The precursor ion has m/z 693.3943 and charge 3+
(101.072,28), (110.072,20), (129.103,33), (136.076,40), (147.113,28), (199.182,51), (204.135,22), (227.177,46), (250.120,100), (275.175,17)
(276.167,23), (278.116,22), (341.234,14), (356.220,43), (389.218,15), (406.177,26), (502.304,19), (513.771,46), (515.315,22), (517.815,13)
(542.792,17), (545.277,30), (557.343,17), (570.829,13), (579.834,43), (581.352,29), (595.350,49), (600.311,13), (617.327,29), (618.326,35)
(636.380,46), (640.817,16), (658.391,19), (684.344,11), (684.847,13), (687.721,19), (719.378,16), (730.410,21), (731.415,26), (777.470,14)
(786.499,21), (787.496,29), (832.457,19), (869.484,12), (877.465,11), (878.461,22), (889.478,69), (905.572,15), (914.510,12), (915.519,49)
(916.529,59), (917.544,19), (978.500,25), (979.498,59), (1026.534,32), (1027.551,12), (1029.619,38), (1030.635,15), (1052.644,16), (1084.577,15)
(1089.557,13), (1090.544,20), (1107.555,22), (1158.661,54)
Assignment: ALRPLPEKFHGLTNVETR
Confidence: 99%
Elemental formula: C93H152N28O26
Monoisotopic mass: 2077.1433 Da
Precursor error: +8.6 ppm
Intensity explained: 24%
Backbone bonds with an ion: 9 of 17
Protein's organism: Acididesulfobacillus acetoxydans
Residues whose order the peaks leave open: A1-R3, P4-E7, N14-E16, T17-R18
Peaks accounted for: H immonium = 110.072; y2 = 276.167; b3 = 341.234; y9^2 = 513.771; b9-H2O^2 = 517.815; b10^2 = 595.350; y5-H2O = 600.311; y5 = 618.326; precursor-NH3^3 = 687.721; y6 = 719.378; b7 = 777.470; y7 = 832.457; y15^2 = 869.484; y8 = 889.478; b8 = 905.572; y9 = 1026.534; b9 = 1052.644
Probably co-isolated: NYQTM(+15.99)LDLNAGK/2 at m/z 692.34, with y1 = 147.113; y2 = 204.135; y3 = 275.175; b2 = 278.116; y4 = 389.218; b3 = 406.177; y5 = 502.304; y6 = 617.327; y9 = 978.500

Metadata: Organism(s): Acididesulfobacillus acetoxydans. Sample details: strain: DSM 29876; material: cells; medium: anoxic basal medium with glycerol and yeast extract; time: mid-exponential phase; treatment: nitrate as electron acceptor (20 mM nitrate). The sample was digested using trypsin. Instrument = Orbitrap Exploris 480; fragmentation = HCD.